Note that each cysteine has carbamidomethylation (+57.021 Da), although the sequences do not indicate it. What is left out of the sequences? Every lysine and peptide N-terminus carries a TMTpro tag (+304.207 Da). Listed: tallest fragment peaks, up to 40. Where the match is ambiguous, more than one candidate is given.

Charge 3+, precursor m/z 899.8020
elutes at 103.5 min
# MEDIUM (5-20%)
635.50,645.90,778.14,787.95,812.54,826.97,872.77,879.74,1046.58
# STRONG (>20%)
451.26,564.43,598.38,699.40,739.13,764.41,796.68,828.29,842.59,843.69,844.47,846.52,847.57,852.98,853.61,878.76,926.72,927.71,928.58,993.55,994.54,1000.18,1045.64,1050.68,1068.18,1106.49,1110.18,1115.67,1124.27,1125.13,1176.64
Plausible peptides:
#1 TAADTPAIMNWDLFFTM(ox)K (confidence 0.99)
Mods: oxidation on M17 | Molecular formula: C111[13C]14H191N23[15N]4O34S2 | Calculated monoisotopic mass: 2696.3839 Da | Mass error: +0.1 ppm | Backbone bonds with an ion: 11 of 17 | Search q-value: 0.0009 | Source protein: Prolyl endopeptidase-like (PREPL, Q4J6C6) | Position in protein: 327-344 | Protein's organism: Homo sapiens | Precursor neutral mass: 2696.384 Da | Residues whose order the peaks leave open: T1-T5, P6-I8
Peak identities: 451.26 -> y1, 598.38 -> y2, 645.90 -> b10++, 699.40 -> y3, 739.13 -> b11++, 764.41 -> b5, 796.68 -> b12++, 826.97 -> y10++, 846.52 -> y4, 847.57 -> y4 iso1, 852.98 -> b13++, 926.72 -> b14++, 993.55 -> y5, 994.54 -> y5 iso1, 1000.18 -> b15++, 1045.64 -> b8, 1046.58 -> b8 iso1, 1050.68 -> b16++, 1106.49 -> y6, 1124.27 -> b17++, 1176.64 -> b9

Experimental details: The sample was sourced from Homo sapiens. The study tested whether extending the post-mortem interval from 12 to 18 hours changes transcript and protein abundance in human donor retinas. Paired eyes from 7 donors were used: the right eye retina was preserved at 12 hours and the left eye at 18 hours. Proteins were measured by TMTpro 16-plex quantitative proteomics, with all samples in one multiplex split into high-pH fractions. The sample: material: retina (macular punch inferior to fovea); mixed in multiplex: post-mortem interval 12 h and 18 h, 7 donors; fraction: high pH fraction 33% acetonitrile. Digestion enzyme: trypsin. Fragmentation: CID; instrument: Orbitrap Eclipse. Low-resolution MS/MS; allow 0.5 m/z on fragment masses.